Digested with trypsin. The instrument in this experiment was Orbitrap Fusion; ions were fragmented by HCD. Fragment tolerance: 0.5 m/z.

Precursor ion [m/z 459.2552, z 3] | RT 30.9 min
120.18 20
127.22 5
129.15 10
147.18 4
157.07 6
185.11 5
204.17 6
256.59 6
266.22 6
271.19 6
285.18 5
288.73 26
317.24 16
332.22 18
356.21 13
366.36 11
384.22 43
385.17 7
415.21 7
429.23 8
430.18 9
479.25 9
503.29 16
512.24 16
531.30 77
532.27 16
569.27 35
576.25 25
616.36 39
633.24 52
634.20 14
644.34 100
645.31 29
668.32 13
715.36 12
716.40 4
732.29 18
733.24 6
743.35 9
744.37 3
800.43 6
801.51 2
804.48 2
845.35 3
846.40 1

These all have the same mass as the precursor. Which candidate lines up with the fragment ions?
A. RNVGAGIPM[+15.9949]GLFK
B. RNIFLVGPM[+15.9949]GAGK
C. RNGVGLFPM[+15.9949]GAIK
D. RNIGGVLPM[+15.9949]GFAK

Option: B; peptide: RNIFLVGPM[+15.9949]GAGK. Matches among the b and y ions: 6 for A, 18 for B, 3 for C and 6 for D.

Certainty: 99%
Identified fragments: 120.18 [imm. F], 129.15 [a1 or y1-H2O], 147.18 [y1], 204.17 [y2], 266.22 [b4++], 271.19 [b2], 288.73 [y6++], 317.24 [y7++], 332.22 [y4], 356.21 [a3], 384.22 [b3], 385.17 [b3 iso1], 479.25 [y5], 503.29 [a4], 531.30 [b4], 532.27 [b4 iso1], 576.25 [y6], 616.36 [a5], 633.24 [y7], 634.20 [y7 iso1], 644.34 [b5], 645.31 [b5 iso1], 715.36 [y8-NH3], 716.40 [y8-NH3 iso1], 732.29 [y8], 733.24 [y8 iso1], 743.35 [b6], 744.37 [b6 iso1], 800.43 [b7], 801.51 [b7 iso1], 845.35 [y9], 846.40 [y9 iso1]